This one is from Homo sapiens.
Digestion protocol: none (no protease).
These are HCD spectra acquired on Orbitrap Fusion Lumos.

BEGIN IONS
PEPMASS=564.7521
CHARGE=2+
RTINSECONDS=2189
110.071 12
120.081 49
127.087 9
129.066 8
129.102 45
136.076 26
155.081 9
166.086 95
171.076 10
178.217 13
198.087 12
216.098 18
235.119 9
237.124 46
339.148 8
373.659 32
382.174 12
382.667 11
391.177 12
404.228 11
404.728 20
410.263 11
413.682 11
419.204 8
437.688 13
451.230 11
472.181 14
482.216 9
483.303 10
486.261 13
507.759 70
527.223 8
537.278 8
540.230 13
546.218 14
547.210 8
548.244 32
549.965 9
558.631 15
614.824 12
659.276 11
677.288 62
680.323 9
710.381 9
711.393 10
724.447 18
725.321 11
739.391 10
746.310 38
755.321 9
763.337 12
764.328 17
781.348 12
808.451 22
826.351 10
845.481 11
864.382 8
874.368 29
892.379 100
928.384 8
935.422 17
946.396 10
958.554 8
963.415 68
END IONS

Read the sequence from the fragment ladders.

Precursor neutral mass is 1127.490 Da (m/z 564.7521, charge state 2+).

b ladder (N-terminus first), start = proton (1.007):
b2 235.119: +234.112 = a gap consistent with A + Y, or F + S, or H + P
b4 419.204: +184.085 = a gap consistent with P + S
b5 548.244: +129.040 = E
b6 677.288: +129.044 = E
b7 764.328: +87.040 = S
b8 892.379: +128.051 = Q
b9 963.415: +71.036 = A
Subtracting water and the last b ion from MH+: 147.07 = F

So far the sequence reads [234.112][184.085]EESQAF, with masses in place of the unread parts.

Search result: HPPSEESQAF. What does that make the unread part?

The gap of 234.112 is HP, calculated 234.112.
The gap of 184.085 is PS, calculated 184.085.
Its calculated mass is 1127.488 Da, and the precursor gives 1127.490.

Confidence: very strong
Peak labels:
166.086	y1
237.124	y2
235.119	b2
419.204	b4
548.244	b5
677.288	b6
339.148	b6++
764.328	b7
382.667	b7++
892.379	b8
963.415	b9
482.216	b9++
659.276	b6-H2O
746.310	b7-H2O
373.659	b7-H2O++
874.368	b8-H2O
437.688	b8-H2O++
946.396	b9-NH3
864.382	a8
935.422	a9
198.087	SQ-H2O internal
216.098	SQ internal
540.230	PPSEE internal
110.071	imm. H
120.081	imm. F